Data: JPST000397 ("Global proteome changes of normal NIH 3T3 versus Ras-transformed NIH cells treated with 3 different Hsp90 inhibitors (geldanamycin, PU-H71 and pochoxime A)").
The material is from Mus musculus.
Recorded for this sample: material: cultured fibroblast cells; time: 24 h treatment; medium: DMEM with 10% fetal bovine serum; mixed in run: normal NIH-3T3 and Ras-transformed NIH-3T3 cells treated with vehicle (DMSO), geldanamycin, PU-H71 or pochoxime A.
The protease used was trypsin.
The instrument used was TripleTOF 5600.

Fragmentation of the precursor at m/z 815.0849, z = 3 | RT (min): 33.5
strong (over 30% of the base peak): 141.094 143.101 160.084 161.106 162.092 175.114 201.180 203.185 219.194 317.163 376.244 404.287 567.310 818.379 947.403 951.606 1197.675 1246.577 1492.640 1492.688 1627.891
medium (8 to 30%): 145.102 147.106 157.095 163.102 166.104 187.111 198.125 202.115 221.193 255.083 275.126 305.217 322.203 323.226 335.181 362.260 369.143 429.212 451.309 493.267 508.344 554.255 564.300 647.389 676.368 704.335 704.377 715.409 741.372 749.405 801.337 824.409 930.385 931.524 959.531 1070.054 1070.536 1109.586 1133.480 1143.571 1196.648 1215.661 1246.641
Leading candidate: (+304.21)-VK(+304.21)DMDLWEQQEEER
Estimated confidence: very high, 99%
Lower-ranked matches: none in contention
PTMs: an iTRAQ 8-plex tag on the N-terminus and an iTRAQ 8-plex tag on K2 | Molecular formula: C91[13C]14H167N27[15N]2O35S | Calculated monoisotopic mass: 2442.2310 Da | Precursor error: +0.7 ppm | Cleavages seen: 7 of 13 | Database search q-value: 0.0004 | Protein match: Eukaryotic translation initiation factor 3 subunit A (Eif3a, P23116) | Position in protein: 719-732 | Precursor neutral mass: 2442.233 Da | Residues the ladder does not order: K2-D3, M4-D5, Q9-E12, E13-R14
Peaks accounted for: 1246.577 (y9), 1197.675 (b5), 404.287 (b1), 951.606 (b3), 1492.640 (y11), 818.379 (y6), 947.403 (y7), 1133.480 (y8), 930.385 (y7-NH3), 429.212 (LWE internal), 801.337 (y6-NH3), 1070.536 (b12++)